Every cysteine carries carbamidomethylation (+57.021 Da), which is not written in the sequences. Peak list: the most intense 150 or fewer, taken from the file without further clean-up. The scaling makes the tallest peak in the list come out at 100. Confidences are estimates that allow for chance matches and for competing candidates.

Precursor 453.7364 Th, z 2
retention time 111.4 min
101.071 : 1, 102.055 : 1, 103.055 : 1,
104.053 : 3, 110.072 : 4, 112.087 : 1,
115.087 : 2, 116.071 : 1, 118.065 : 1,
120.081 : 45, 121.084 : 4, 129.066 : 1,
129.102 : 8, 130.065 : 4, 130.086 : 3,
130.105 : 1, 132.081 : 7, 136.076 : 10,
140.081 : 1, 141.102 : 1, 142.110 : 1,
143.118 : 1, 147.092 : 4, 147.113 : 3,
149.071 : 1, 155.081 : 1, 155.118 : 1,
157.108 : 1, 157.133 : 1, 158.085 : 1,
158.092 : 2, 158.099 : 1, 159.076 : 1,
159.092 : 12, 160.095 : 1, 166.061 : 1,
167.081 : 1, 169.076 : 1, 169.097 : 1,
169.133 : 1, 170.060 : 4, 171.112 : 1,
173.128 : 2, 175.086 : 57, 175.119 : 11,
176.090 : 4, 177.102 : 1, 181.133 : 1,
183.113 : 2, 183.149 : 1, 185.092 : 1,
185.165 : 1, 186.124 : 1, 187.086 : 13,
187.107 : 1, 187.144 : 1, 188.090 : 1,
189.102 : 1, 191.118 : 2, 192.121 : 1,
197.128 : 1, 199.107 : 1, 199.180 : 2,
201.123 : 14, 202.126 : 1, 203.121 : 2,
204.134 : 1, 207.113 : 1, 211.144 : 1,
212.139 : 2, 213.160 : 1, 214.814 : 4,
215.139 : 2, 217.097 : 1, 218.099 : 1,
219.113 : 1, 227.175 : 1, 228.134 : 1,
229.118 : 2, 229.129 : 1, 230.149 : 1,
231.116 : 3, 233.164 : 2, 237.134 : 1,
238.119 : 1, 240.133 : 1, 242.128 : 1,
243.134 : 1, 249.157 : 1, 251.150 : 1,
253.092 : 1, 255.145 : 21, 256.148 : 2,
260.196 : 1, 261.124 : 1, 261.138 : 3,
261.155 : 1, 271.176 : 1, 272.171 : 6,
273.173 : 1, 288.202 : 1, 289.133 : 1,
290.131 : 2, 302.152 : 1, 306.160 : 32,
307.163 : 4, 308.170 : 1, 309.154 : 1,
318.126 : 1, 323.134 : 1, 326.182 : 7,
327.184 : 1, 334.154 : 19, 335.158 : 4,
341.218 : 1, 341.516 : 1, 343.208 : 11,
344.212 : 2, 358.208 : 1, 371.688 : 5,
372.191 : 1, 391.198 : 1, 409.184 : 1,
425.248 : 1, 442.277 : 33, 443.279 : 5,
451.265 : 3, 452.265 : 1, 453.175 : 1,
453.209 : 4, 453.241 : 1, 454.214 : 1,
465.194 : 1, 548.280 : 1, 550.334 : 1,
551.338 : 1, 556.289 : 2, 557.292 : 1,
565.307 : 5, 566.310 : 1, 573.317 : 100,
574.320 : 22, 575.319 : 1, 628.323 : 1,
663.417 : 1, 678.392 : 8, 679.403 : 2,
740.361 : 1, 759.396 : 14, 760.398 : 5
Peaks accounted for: 175.119 y1; 272.171 y2; 343.208 y3; 442.277 y4; 573.317 y5; 759.396 y6; 334.154 b2; 465.194 b3; 157.108 y1-H2O; 158.092 y1-NH3; 255.145 y2-NH3; 326.182 y3-NH3; 425.248 y4-NH3; 556.289 y5-NH3; 371.688 y6-NH3(2+); 306.160 a2; 141.102 internal AP-CO; 143.118 internal VA-CO; 169.097 internal AP; 171.112 internal VA; 203.121 internal MV-CO; 231.116 internal MV; 290.131 internal WM-CO; 302.152 internal MVA; 318.126 internal WM; 104.053 imm(M); 112.087 imm(R-NH3); 120.081 imm(F); 159.092 imm(W); 121.084 imm(F) iso1; 160.095 imm(W) iso1; 256.148 y2-NH3 iso1; 273.173 y2 iso1; 307.163 a2 iso1; 327.184 y3-NH3 iso1; 335.158 b2 iso1; 344.212 y3 iso1; 372.191 y6-NH3(2+) iso1; 443.279 y4 iso1; 557.292 y5-NH3 iso1; 574.320 y5 iso1; 575.319 y5 iso2; 760.398 y6 iso1
Putative IDs:
* FWMVAPR (99%)
Modifications: none; Theoretical neutral mass: 905.4582 Da; Matched intensity: 63%; Bonds covered: 6 of 6; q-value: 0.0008; Residues the ladder does not order: none

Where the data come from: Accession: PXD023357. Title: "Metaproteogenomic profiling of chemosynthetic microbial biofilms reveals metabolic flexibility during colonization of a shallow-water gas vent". Protein digestion was performed with trypsin.